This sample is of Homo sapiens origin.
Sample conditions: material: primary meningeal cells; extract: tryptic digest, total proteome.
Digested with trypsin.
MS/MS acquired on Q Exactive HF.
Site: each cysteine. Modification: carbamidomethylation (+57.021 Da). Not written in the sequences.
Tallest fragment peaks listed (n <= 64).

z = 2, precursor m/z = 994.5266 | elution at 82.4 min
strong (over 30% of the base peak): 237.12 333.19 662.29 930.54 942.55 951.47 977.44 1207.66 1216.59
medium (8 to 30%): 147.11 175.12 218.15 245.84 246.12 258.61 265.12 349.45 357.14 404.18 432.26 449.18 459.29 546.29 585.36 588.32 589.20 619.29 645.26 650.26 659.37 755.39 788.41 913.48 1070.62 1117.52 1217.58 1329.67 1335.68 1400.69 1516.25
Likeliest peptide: TYTSQSIHQAVIAEQLAK (99%)
Modifications: none; Formula: C87H142N24O29; Cleavages seen: 11 of 17; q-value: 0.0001; Species: Homo sapiens; Neutral mass: 1987.039 Da
Annotation:
147.11: y1
218.15: y2
459.29: y4
588.32: y5
659.37: y6
942.55: y9
1070.62: y10
1207.66: y11
265.12: b2
1117.52: b10
1216.59: b11
1329.67: b12
1400.69: b13
237.12: a2
404.18: TSQS internal